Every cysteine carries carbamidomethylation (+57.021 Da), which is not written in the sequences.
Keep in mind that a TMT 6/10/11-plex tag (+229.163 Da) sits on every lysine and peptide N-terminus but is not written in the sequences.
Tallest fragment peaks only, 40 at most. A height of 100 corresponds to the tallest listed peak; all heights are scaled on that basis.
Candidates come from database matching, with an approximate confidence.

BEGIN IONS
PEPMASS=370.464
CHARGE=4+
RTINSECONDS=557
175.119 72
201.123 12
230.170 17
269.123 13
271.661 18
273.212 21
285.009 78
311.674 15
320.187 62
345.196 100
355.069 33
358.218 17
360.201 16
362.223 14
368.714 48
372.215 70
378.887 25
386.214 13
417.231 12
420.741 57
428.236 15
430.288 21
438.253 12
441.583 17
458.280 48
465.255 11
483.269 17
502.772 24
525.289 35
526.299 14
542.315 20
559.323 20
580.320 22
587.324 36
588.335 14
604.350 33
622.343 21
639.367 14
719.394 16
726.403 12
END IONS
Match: DIERPPPNRR (prob. 0.99)
Monoisotopic mass: 1477.8316 Da | Explained intensity: 71% | Bonds covered: 7 of 9 | Neutral mass: 1477.827 Da | Stretches of unproven order: P7-R9
Peak labels: 345.196 = b1; 175.119 = y1; 372.215 = b4++; 320.187 = y5++; 420.741 = b5++; 458.280 = b2; 368.714 = y6++; 587.324 = b3; 525.289 = y4-NH3; 378.887 = y9+++; 502.772 = y8-NH3++; 430.288 = a2; 622.343 = y5-NH3; 542.315 = y4; 559.323 = a3; 271.661 = y4++; 230.170 = intact tag; 719.394 = y6-NH3; 360.201 = y6-NH3++; 311.674 = y5-NH3++; 428.236 = y3-NH3; 639.367 = y5; 726.403 = b4-NH3; 438.253 = y7-NH3++; 465.255 = int. PPNR

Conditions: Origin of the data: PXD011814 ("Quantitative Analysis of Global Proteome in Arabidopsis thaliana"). Material from Arabidopsis thaliana was analysed. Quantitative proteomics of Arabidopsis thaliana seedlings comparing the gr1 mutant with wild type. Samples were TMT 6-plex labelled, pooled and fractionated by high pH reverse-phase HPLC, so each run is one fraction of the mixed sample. Sample conditions: material: seedling. enzyme=trypsin. Acquisition: HCD on Q Exactive.